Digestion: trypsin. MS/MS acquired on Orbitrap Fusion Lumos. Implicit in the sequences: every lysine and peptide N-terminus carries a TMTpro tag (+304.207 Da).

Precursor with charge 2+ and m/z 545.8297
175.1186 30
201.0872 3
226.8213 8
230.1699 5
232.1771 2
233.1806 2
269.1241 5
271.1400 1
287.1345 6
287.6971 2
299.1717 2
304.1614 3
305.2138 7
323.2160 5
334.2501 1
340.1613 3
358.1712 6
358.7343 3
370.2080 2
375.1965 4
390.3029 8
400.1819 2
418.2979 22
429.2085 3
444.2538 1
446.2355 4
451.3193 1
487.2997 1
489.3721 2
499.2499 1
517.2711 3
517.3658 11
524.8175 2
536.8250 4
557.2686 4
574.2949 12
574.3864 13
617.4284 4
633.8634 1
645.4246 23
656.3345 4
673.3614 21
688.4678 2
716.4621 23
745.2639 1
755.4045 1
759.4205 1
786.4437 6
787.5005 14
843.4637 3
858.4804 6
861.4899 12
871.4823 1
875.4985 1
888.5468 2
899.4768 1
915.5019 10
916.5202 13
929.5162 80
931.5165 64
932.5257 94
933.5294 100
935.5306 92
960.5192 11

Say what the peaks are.
175.1186 y1, 304.1614 y2, 375.1965 y3, 446.2355 y4, 517.2711 y5, 574.2949 y6, 673.3614 y7, 418.2979 b1, 517.3658 b2, 574.3864 b3, 645.4246 b4, 716.4621 b5, 787.5005 b6, 287.1345 y2-17, 358.1712 y3-17, 429.2085 y4-17, 557.2686 y6-17, 656.3345 y7-17, 390.3029 a1, 489.3721 a2, 617.4284 a4, 688.4678 a5, 536.8250 precursor-18^2, 271.1400 int GAAA, 299.1717 int VGAA, 305.2138 intact tag

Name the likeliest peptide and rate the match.
LVGAAAER (99%)

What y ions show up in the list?
y1, y2, y3, y4, y5, y6 and y7.